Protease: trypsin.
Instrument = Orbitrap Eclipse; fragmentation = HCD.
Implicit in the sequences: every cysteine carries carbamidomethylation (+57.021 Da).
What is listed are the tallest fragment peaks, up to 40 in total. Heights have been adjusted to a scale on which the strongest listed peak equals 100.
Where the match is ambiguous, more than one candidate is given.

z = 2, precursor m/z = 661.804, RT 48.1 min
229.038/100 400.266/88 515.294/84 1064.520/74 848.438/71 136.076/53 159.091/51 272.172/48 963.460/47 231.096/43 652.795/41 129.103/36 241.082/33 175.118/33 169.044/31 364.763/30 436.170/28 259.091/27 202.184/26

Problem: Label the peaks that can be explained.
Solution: 159.091 (imm W); 175.118 (y1); 231.096 (a2); 241.082 (b2-H2O); 259.091 (b2); 272.172 (y2); 400.266 (y3); 515.294 (y4); 652.795 (precursor-H2O(2+)); 848.438 (y6); 963.460 (y7); 1064.520 (y8)

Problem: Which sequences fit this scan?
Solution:
1) EETDWFDKPR, near certain

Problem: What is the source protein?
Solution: Protein bassoon (BSN, Q9UPA5), residues 3579 to 3588 (other genes whose proteins hold it: 1).

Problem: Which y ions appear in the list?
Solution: y1, y2, y3, y4, y6, y7 and y8.

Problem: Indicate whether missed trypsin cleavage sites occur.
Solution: There are none.